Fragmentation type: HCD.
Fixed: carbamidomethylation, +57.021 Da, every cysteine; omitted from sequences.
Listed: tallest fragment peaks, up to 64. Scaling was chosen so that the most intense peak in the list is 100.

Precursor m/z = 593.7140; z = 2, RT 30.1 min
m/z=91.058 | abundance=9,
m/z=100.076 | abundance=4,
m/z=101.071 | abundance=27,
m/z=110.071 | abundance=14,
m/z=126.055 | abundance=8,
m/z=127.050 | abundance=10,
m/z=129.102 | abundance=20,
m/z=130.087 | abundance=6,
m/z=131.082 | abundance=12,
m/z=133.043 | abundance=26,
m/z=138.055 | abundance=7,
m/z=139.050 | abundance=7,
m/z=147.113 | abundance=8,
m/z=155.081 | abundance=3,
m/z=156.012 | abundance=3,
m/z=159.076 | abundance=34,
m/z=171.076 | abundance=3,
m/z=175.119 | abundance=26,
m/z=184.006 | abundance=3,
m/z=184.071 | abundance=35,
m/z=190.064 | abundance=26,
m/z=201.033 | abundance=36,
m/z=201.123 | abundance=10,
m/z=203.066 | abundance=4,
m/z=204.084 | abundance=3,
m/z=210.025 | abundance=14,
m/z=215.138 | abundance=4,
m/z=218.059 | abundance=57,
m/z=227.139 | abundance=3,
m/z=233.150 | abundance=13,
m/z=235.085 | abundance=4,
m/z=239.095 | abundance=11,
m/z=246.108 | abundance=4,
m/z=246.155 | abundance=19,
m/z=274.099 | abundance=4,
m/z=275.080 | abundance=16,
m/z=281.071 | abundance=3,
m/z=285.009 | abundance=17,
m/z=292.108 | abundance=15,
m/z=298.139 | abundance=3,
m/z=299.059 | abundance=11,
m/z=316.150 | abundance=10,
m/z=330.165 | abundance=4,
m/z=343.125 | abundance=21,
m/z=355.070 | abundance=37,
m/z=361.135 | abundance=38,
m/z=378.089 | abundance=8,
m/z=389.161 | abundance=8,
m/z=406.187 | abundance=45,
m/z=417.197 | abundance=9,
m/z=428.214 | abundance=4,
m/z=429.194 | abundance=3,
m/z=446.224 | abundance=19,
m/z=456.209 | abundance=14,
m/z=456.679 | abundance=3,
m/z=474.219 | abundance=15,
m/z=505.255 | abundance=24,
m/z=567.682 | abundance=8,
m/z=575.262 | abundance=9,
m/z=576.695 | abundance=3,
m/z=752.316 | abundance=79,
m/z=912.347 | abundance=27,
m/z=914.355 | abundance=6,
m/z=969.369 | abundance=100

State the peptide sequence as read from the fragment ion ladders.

For the precursor at m/z 593.7140 in charge state 2+, the neutral mass is 1185.413 Da.

For the y series, read from the C-terminus and start from water plus a proton (19.018):
y1 175.119: +156.101 = R
y2 246.155: +71.036 = A
y3 406.187: +160.032 = C(+57.02)
y4 505.255: +99.068 = V
y6 752.316: +247.061 = a gap that may be C(+57.02) + S (this step gives no order)
y7 912.347: +160.031 = C(+57.02)
y8 969.369: +57.022 = G
Delta mass, final y ion to intact peptide (MH+): 217.05 = a gap that may be C(+57.02) + G (this step gives no order)

Here is the b series, read from the N-terminus and starting from a proton (1.007):
b2 218.059: +217.052 = a gap that may be C(+57.02) + G (this step gives no order)
b3 275.080: +57.021 = G

Partial sequence: (217.052 Da)GC(247.061 Da)VCAR.

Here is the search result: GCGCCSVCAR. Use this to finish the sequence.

217.052 = GC[Carbamidomethyl] (calculated 217.052)
247.061 = C[Carbamidomethyl]S (calculated 247.063)
Calculated mass 1185.415 Da; observed 1185.413 Da.

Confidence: 0.99
Annotated peaks: 133.043: immonium C(cam), 175.119: y1, 190.064: a2, 218.059: b2, 246.155: y2, 275.080: b3, 378.089: int CGC, 389.161: y3-17, 406.187: y3, 456.679: y7^2, 505.255: y4, 575.262: y5-17, 752.316: y6, 912.347: y7, 969.369: y8